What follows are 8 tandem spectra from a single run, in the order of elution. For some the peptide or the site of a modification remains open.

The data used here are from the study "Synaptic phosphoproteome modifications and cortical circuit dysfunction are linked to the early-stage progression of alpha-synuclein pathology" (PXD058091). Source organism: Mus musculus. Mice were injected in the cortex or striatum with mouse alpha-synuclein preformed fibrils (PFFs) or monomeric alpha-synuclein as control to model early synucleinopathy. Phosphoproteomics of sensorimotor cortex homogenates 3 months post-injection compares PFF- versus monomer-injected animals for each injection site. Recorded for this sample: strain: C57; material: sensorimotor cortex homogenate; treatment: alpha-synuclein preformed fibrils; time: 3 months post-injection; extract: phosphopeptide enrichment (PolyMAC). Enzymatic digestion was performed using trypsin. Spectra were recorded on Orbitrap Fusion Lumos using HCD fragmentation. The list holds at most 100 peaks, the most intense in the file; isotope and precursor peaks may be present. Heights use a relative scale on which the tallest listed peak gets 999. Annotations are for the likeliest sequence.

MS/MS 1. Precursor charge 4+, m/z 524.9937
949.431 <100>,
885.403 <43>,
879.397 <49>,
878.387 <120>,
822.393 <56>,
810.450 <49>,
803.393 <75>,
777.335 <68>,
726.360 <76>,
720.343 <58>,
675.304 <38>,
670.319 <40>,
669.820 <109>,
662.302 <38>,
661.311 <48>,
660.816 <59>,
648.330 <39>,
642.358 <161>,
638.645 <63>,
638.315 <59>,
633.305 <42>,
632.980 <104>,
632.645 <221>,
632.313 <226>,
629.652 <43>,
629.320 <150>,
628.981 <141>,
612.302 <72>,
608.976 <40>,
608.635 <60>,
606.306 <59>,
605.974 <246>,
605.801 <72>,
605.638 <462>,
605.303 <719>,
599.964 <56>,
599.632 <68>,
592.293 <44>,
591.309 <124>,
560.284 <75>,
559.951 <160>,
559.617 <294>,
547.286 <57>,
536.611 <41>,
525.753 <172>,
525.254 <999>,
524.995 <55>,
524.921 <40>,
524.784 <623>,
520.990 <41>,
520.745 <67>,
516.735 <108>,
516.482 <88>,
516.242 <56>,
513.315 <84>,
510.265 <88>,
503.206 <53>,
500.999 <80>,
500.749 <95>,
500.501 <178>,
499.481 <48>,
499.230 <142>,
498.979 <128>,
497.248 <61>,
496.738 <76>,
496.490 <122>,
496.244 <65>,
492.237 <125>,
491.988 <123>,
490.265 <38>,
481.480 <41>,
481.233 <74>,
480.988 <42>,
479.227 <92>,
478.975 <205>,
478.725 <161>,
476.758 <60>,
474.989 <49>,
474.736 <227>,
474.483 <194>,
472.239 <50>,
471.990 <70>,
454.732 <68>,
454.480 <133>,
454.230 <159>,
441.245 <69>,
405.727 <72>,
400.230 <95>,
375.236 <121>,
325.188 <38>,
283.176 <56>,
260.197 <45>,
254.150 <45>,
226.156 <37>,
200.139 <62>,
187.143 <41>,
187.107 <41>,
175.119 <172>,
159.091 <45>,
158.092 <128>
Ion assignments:
605.303: y10 2+
478.975: y15 4+ iso1
500.501: prec-H3PO4 4+
175.119: y1
478.725: y15 4+
158.092: a2
591.309: y5
375.236: y3
669.820: y11 2+
500.749: prec-H3PO4 4+ iso1
479.227: y15 4+ iso2
500.999: prec-H3PO4 4+ iso2
726.360: y12 2+
803.393: y7
605.801: y10 2+ iso1
520.745: prec-NH3 4+
606.306: y10 2+ iso2
660.816: y11-H2O 2+
524.995: prec 4+
536.611: y13 3+
670.319: y11 2+ iso1
490.265: y4
Possible sequences:
#1 NAHS(+79.97)RLESYRPDTDLSR (high)
Formula: C83H134N29O33P; Monoisotopic mass: 2095.9436 Da; Error: +1.0 ppm; From protein: Cyclin-Y (Ccny, Q8BGU5); Species: Mus musculus

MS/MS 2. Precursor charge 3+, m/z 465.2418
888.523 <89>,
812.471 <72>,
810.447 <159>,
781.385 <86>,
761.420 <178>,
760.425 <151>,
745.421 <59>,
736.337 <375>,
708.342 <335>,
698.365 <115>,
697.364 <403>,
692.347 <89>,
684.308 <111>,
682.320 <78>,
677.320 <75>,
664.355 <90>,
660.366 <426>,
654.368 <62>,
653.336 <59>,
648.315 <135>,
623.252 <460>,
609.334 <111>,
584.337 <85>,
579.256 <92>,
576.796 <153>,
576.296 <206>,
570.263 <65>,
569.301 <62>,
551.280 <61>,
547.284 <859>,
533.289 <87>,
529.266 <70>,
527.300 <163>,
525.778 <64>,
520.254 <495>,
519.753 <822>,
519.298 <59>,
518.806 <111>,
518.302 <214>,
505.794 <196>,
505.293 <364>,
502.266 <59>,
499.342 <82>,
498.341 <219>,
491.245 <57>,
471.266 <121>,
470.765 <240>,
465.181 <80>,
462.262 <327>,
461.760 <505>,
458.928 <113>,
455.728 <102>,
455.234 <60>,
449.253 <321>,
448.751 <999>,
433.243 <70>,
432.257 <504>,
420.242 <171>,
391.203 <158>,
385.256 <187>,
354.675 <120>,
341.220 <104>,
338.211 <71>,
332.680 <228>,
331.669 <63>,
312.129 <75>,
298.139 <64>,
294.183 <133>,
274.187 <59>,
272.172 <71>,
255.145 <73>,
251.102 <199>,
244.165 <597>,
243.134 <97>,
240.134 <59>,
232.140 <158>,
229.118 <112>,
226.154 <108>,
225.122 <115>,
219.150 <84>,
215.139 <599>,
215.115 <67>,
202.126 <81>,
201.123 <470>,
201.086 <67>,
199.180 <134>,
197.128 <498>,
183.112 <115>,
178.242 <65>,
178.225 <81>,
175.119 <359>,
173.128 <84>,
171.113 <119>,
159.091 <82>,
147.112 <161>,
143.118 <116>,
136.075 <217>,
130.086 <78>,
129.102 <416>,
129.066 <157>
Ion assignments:
519.753: y9 2+
215.139: a2
244.165: y2
520.254: y9 2+ iso1
129.102: y1-H2O
697.364: prec 2+
470.765: y9-H3PO4 2+
576.296: y10 2+
527.300: y10-H3PO4 2+
147.112: y1
391.203: y6 2+
576.796: y10 2+ iso1
471.266: y9-H3PO4 2+ iso1
225.122: b2-H2O
226.154: y2-H2O
455.728: y7 2+
243.134: b2
781.385: y6
130.086: y1-NH3
812.471: y7-H3PO4
338.211: b3-H2O
433.243: b8-NH3 2+
491.245: y8 2+
Possible sequences:
#1 ELLGAELRTS(+79.97)PK (fairly high)
#2 ELLGAELRT(+79.97)SPK (very low)
These differ only in where the modification sits.
Formula: C57H101N16O22P; Monoisotopic mass: 1392.7014 Da; Error: +1.6 ppm; From protein: Arf-GAP with GTPase, ANK repeat and PH domain-containing protein 2 (Agap2, Q3UHD9); Species: Mus musculus

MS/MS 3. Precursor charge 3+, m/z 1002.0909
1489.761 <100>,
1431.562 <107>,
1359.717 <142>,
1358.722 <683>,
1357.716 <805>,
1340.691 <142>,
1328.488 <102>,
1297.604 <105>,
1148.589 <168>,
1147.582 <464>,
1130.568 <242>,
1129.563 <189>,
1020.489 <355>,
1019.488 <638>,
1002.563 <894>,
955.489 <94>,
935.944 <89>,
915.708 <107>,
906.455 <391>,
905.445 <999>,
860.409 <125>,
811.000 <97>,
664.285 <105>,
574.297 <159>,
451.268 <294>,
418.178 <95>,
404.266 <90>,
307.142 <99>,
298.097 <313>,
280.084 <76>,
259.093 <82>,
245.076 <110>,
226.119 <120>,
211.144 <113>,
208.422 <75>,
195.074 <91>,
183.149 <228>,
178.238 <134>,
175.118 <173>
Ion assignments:
905.445: y7
1357.716: y11
1358.722: y11 iso1
1019.488: y8
1147.582: y9
906.455: y7 iso1
1020.489: y8 iso1
298.097: b2
451.268: y3
1130.568: y9-H2O iso1
183.149: int PI-CO
1129.563: y9-H2O
175.118: y1
1148.589: y9 iso1
574.297: y9 2+
1359.717: y11 iso2
1340.691: y11-NH3
211.144: int PI
245.076: int ED
259.093: int EE
280.084: b2-H2O
Possible sequences:
#1 HC(+57.02)S(+79.97)EEKEDEEYMPIKNPNQDIYR (medium)
#2 HC(+57.02)SEEKEDEEY(+79.97)MPIKNPNQDIYR (very low)
These differ only in where the modification sits.
From protein: Peptidyl-prolyl cis-trans isomerase-like 4 (Ppil4, Q9CXG3); Species: Mus musculus

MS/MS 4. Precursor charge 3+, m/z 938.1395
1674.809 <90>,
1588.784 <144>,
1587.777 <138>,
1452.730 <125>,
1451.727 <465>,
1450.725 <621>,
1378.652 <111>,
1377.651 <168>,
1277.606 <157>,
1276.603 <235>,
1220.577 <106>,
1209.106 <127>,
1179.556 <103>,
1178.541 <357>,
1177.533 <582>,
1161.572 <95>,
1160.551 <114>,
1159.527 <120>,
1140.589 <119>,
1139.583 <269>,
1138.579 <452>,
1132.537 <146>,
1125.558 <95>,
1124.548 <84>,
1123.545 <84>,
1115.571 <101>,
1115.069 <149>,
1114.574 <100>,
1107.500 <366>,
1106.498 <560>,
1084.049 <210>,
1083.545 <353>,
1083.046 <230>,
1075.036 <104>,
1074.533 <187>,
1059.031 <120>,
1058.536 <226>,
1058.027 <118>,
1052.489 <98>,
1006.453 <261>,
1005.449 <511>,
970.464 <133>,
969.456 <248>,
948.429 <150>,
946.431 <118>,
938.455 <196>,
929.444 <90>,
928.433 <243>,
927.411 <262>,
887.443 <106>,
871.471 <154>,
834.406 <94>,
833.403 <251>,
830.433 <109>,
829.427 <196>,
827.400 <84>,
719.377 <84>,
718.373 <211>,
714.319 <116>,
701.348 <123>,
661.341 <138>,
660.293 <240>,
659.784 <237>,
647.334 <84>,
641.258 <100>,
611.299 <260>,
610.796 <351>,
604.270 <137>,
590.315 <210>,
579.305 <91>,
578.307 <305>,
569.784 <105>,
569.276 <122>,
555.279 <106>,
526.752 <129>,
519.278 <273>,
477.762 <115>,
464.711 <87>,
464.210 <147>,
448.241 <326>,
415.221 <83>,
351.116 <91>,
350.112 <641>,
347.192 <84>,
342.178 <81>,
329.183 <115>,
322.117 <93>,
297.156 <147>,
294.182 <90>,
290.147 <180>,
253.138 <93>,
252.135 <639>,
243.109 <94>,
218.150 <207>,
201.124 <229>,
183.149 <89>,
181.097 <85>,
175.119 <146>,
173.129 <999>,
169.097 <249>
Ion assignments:
1450.725: y13
1451.727: y13 iso1
1138.579: b12
1139.583: b12 iso1
928.433: y8
1058.536: y19 2+ iso1
290.147: y2
1115.069: y20 2+ iso1
175.119: y1
1588.784: y14 iso1
1587.777: y14
1452.730: y13 iso2
1059.031: y19 2+ iso2
1140.589: b12 iso2
1058.027: y19 2+
714.319: y6
887.443: y16 2+
1115.571: y20 2+ iso2
1114.574: y20 2+
1674.809: b17
929.444: y8 iso1
827.400: y7
Possible sequences:
#1 GSSGPAQINQVVSHPSQPLTITAHDDR (fairly high)
Formula: C118H190N38O42; Monoisotopic mass: 2811.3900 Da; Error: +2.4 ppm; From protein: Striatin-4 (Strn4, P58404); Species: Mus musculus

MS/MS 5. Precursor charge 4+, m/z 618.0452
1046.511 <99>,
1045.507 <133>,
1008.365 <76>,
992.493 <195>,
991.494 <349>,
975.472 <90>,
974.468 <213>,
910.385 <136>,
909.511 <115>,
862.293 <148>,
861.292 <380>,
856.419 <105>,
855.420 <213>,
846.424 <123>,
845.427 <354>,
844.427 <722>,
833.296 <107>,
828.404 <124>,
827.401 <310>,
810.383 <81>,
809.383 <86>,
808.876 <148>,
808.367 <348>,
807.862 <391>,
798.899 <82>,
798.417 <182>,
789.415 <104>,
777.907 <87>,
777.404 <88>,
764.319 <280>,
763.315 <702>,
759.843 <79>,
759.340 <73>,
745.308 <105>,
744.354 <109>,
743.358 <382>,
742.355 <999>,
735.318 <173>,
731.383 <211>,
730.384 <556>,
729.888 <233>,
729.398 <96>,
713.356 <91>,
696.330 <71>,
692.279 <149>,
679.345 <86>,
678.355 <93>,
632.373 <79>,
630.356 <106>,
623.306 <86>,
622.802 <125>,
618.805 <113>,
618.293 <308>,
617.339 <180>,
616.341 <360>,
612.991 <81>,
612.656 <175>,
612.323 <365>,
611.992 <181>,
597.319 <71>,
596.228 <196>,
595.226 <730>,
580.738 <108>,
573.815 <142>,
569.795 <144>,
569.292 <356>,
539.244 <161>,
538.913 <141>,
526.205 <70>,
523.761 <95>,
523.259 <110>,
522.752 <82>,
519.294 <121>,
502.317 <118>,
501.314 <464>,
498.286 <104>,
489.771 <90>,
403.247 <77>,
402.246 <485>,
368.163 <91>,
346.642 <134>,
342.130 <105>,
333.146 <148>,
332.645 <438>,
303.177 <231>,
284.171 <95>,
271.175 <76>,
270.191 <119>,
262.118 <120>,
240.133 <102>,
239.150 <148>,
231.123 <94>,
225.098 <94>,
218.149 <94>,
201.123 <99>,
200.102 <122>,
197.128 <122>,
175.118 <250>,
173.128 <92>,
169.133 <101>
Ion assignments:
742.355: b6
807.862: y13 2+
743.358: b6 iso1
808.367: y13 2+ iso1
175.118: b3-H2O 2+
539.244: y13 3+ iso1
808.876: y13 2+ iso2
538.913: y13 3+
270.191: b2
498.286: b4
284.171: y2
809.383: y13 2+ iso3
759.843: y12 2+ iso1
759.340: y12 2+
Possible sequences:
#1 RIPMEDIPEDEDKC(+57.02)SAWLHK (fairly high)
Formula: C106H165N29O35S2; Monoisotopic mass: 2468.1464 Da; Error: +2.1 ppm; From protein: 1-acyl-sn-glycerol-3-phosphate acyltransferase delta (Agpat4, Q8K4X7); Species: Mus musculus

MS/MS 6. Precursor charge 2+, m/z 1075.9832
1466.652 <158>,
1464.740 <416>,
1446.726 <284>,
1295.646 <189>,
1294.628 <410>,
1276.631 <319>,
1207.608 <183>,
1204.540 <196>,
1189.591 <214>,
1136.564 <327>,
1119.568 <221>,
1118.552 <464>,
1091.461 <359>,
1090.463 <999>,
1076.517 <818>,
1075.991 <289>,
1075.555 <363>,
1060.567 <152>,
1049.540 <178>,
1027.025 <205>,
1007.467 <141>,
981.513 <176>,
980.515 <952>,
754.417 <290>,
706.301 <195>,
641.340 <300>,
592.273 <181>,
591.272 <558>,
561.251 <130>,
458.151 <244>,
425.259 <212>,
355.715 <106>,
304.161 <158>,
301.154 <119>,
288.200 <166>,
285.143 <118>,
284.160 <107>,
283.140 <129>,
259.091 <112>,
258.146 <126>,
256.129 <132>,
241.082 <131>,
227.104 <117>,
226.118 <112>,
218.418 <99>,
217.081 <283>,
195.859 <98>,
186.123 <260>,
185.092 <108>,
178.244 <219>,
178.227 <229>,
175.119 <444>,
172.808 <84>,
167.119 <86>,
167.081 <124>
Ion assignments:
980.515: y8
175.119: y1
1464.740: y14-H3PO4
1294.628: y12-H3PO4
1136.564: y10-H3PO4
641.340: y5
754.417: y6
217.081: b2
458.151: b5-H2O
425.259: y3
1207.608: y11-H3PO4
1049.540: y9-H3PO4
981.513: y8 iso1
288.200: y2
258.146: int SGI
Possible sequences:
#1 SEDSGIGLSASS(+79.97)PELSEHLR (high)
Formula: C85H140N25O38P; Monoisotopic mass: 2149.9529 Da; Error: -0.5 ppm; From protein: Protein DOP1B (Dop1b, Q3UHQ6); Species: Mus musculus

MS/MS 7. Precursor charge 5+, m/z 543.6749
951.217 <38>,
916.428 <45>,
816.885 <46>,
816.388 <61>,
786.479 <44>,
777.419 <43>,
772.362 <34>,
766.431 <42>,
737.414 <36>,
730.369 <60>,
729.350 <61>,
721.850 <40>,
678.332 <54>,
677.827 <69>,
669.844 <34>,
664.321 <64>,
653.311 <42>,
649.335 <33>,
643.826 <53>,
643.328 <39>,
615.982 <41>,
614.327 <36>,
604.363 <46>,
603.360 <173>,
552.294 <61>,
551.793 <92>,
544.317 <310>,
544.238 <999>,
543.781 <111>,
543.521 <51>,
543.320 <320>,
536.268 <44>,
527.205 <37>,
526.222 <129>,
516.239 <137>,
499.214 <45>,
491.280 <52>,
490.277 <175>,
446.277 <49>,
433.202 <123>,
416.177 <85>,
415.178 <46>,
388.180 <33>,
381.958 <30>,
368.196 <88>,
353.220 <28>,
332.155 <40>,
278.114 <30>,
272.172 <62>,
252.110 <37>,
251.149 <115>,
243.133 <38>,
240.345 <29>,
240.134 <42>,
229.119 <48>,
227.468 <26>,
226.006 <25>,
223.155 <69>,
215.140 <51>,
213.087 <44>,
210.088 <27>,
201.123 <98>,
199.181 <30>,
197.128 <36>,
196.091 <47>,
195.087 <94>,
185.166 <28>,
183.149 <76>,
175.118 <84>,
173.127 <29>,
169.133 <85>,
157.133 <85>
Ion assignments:
490.277: b5
603.360: b6
251.149: b2
551.793: y9 2+
368.196: y9 3+
175.118: y1
223.155: a2
664.321: y5
552.294: y9 2+ iso1
643.826: y11-NH3 2+
491.280: b5 iso1
604.363: b6 iso1
536.268: y4
777.419: y6
240.134: int PAA
643.328: y11-H2O 2+
353.220: int IPAA
Possible sequences:
#1 HIPAALPVS(+79.97)GTLSSSNPDLLQSHHR (low)
#2 HIPAALPVSGT(+79.97)LSSSNPDLLQSHHR (very low)
#3 HIPAALPVSGTLS(+79.97)SSNPDLLQSHHR (very low)
These differ only in where the modification sits.

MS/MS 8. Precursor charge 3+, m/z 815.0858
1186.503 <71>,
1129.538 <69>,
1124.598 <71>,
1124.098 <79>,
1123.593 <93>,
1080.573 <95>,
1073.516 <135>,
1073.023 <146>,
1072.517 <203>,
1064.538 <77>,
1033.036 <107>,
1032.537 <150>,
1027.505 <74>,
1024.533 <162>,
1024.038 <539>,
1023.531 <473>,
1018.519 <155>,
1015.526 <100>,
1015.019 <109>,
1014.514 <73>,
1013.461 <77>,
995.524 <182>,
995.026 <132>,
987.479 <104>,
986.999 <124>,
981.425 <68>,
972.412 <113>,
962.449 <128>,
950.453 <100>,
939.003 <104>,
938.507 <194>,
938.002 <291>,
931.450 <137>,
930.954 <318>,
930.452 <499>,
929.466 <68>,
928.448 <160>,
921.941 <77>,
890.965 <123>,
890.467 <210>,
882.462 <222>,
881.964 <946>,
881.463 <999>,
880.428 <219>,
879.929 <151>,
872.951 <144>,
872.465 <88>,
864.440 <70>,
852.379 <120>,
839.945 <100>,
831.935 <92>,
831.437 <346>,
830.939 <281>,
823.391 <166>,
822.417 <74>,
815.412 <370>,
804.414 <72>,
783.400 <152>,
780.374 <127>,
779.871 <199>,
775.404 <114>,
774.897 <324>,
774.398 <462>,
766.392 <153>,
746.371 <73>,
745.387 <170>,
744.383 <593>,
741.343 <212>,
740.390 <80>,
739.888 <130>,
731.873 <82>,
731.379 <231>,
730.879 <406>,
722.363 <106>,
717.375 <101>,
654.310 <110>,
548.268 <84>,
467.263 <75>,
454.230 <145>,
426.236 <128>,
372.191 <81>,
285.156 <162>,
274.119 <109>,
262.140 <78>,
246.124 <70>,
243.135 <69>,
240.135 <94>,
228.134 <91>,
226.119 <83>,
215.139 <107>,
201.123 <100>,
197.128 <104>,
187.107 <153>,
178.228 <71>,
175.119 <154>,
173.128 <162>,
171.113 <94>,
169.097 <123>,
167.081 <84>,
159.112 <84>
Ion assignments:
881.463: y16-H3PO4 2+
881.964: y16-H3PO4 2+ iso1
744.383: y6
1024.038: y19-H3PO4 2+ iso1
930.452: y16 2+
1023.531: y19-H3PO4 2+
774.398: y14-H3PO4 2+
730.879: y13-H3PO4 2+
831.437: y15-H3PO4 2+ iso1
774.897: y14-H3PO4 2+ iso1
930.954: y16 2+ iso1
938.002: y17-H3PO4 2+
830.939: y15-H3PO4 2+
731.379: y13-H3PO4 2+ iso1
882.462: y16-H3PO4 2+ iso2
880.428: y15 2+ iso1
1072.517: y19 2+
779.871: y13 2+
938.507: y17-H3PO4 2+ iso1
995.524: y18-H3PO4 2+ iso1
745.387: y6 iso1
823.391: y14 2+
285.156: int IGN
1024.533: y19-H3PO4 2+ iso2
173.128: int SI-CO
175.119: y1
187.107: b2
879.929: y15 2+
1073.023: y19 2+ iso1
454.230: b5-NH3
931.450: y16 2+ iso2
995.026: y18-H3PO4 2+
780.374: y13 2+ iso1
986.999: y17 2+
169.097: b2-H2O
775.404: y14-H3PO4 2+ iso2
215.139: int IT
197.128: int PV
939.003: y17-H3PO4 2+ iso2
201.123: int SI
950.453: y8-H3PO4
171.113: int IG
1123.593: y21-H3PO4 2+
831.935: y15-H3PO4 2+ iso2
228.134: int NI
159.112: a2
548.268: y4
372.191: int SIGN
1124.098: y21-H3PO4 2+ iso1
921.941: y16-NH3 2+
1124.598: y21-H3PO4 2+ iso2
Possible sequences:
#1 VSIGNITLSPAVSRHS(+79.97)PVQMNR (fairly high)
#2 VSIGNITLSPAVS(+79.97)RHSPVQMNR (very low)
These differ only in where the modification sits.
Formula: C100H172N33O34PS; Monoisotopic mass: 2442.2203 Da; Error: +6.3 ppm; From protein: F-BAR domain only protein 2 (Fcho2, Q3UQN2); Species: Mus musculus